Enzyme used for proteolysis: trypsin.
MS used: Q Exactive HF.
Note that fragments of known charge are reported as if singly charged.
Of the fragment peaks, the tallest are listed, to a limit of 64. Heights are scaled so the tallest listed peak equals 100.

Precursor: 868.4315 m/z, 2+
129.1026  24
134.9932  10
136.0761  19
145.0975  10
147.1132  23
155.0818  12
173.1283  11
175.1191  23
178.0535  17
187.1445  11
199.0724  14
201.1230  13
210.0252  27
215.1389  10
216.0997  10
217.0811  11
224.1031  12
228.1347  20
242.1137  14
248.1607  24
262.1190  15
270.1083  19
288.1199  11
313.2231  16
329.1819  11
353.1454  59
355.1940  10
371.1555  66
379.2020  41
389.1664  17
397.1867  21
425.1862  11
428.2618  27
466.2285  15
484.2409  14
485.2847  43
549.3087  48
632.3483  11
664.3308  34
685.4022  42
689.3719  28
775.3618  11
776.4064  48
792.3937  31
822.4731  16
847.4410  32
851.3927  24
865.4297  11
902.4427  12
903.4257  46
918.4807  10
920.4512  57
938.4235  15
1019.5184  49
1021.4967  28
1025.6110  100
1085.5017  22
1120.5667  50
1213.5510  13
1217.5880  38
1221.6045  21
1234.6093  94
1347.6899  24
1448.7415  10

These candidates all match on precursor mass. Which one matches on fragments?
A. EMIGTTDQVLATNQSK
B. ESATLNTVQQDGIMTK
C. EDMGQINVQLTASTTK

Option: B; peptide: ESATLNTVQQDGIMTK.

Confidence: confident
Peak labels: 129.1026 [y1-18], 147.1132 [y1], 173.1283 [internal TV-28], 187.1445 [internal TL-28], 199.0724 [b2-18], 201.1230 [internal TV], 215.1389 [internal TL], 216.0997 [internal NT], 217.0811 [b2], 228.1347 [internal LN], 248.1607 [y2], 270.1083 [b3-18], 288.1199 [b3], 329.1819 [internal TLN], 371.1555 [b4-18], 379.2020 [y3], 389.1664 [b4], 484.2409 [b5-18], 549.3087 [y5], 664.3308 [y6], 775.3618 [y7-17], 792.3937 [y7], 902.4427 [y8-18], 903.4257 [y8-17], 920.4512 [y8], 1019.5184 [y9], 1120.5667 [y10], 1217.5880 [y11-17], 1234.6093 [y11], 1347.6899 [y12], 1448.7415 [y13]